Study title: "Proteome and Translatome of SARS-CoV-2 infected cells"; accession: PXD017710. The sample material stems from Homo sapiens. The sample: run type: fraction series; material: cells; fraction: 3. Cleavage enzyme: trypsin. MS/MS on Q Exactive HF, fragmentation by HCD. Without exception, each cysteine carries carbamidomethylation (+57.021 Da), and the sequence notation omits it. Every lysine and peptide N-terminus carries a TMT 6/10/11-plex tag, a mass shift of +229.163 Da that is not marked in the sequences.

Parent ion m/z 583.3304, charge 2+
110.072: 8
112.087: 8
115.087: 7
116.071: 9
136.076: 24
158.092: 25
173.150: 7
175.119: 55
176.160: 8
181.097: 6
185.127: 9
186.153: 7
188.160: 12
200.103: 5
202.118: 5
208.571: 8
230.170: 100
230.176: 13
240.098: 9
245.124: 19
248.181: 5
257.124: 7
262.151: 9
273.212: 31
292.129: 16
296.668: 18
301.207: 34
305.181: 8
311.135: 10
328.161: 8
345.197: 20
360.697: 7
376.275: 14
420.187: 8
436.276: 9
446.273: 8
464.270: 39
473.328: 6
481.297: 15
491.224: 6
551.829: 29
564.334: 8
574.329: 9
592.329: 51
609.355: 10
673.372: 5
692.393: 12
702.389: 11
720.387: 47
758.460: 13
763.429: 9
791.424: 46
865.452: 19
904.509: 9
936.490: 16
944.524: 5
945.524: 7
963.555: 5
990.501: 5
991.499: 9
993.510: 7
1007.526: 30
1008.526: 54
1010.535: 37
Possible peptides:
#1 AYQQALSR (high, 99%)
Share of listed intensity explained: 60%
Bonds covered: 7 of 7
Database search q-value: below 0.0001
Observed mass: 1164.646 Da
Order taken from the database: none
Assignments: 112.09 imm(R-NH3); 136.08 imm(Y); 158.09 y1-NH3; 175.12 y1; 185.13 internal AL; 200.10 internal QA; 230.17 cleaved tag; 245.12 y2-NH3; 257.12 internal QQ; 262.15 y2; 273.21 a1; 292.13 internal YQ; 301.21 b1; 328.16 internal QQA; 420.19 internal YQQ; 436.28 a2; 446.27 y4; 464.27 b2; 491.22 internal YQQA; 564.33 a3; 574.33 y5; 592.33 b3; 692.39 a4; 702.39 y6; 720.39 b4; 763.43 a5; 791.42 b5; 865.45 y7; 904.51 b6